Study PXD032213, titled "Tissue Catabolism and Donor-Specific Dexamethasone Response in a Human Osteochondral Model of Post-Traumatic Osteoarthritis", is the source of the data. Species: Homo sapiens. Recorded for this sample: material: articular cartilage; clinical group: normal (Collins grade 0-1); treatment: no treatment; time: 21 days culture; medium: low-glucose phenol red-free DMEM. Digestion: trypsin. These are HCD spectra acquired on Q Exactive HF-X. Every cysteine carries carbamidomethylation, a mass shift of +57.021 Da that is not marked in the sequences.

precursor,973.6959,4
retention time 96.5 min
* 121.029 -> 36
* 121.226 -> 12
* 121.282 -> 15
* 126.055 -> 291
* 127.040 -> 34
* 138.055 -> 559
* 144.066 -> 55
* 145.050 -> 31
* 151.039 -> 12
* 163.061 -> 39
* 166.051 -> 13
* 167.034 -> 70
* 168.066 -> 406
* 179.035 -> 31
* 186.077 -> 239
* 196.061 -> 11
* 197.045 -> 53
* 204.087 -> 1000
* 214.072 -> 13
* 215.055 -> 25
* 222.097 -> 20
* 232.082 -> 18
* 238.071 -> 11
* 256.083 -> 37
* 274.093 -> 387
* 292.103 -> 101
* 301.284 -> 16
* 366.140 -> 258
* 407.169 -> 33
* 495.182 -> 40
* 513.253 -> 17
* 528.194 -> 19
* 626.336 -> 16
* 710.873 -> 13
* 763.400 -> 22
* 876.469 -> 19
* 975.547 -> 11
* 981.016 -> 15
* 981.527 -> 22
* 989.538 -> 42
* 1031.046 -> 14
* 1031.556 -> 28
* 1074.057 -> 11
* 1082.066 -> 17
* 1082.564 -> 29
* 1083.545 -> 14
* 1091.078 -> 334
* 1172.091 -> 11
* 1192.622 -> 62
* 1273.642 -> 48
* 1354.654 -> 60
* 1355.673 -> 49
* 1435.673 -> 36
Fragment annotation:
513.25: y4
626.34: y5
763.40: y6
876.47: y7
975.55: y8
138.06: HexNAc fragment
144.07: HexNAc fragment
168.07: HexNAc-2H2O
186.08: HexNAc-H2O
204.09: HexNAc
274.09: NeuAc-H2O
292.10: NeuAc
366.14: HexHexNAc
528.19: Hex2HexNAc
989.54: Y0^2
1091.08: Y1^2
1192.62: Y2^2
1273.64: Y3^2
1354.65: Y4^2
Match: NSFN(HexNAc4Hex5NeuAc1)ISNLLVLHLSHNR
Reliability: probable
Elemental formula: C160H259N33O78
Explained intensity: 77%
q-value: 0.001
Taxon: Homo sapiens
Order taken from the database: N1-L9, S14-R17